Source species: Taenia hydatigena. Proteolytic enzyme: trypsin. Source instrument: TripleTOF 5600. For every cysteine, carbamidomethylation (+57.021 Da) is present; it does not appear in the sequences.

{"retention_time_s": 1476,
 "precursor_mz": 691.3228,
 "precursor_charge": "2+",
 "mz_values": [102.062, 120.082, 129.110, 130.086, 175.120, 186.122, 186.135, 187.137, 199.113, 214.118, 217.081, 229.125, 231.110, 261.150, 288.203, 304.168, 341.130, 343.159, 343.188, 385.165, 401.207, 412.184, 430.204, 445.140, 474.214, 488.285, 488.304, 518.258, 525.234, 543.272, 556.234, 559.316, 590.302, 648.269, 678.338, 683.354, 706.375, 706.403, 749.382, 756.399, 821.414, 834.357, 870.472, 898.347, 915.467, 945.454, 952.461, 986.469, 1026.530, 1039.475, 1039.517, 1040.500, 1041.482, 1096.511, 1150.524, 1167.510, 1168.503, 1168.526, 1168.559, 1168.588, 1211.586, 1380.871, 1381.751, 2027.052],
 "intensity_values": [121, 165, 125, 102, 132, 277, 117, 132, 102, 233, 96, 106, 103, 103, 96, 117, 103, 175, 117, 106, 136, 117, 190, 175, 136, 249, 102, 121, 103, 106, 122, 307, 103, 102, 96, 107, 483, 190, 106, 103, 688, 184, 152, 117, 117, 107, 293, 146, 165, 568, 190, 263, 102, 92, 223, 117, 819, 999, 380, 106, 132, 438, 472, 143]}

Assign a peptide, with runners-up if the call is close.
{"NVESMDFAAIER": "firm"}

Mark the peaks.
y1 +R (175.120), y4 +AIE (488.285), y5 +A (559.316), y6 +F (706.375), y7 +D (821.414), y8 +M (952.461), y9 +S (1039.475), y10 +E (1168.526), b2 +NV (214.118), b3 +E (343.159), y10-H2O (1150.524), b4-H2O (412.184), a2 (186.122), imm F (120.082)

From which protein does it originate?
Dihydrolipoyllysine-residue succinyltransferase component of 2-oxoglutarate dehydrogenase complex, mitochondrial (TcWFU_007536, A0ABR4QSE8, Taenia crassiceps), residues 300 to 311; it is shared, with other genes numbering 1.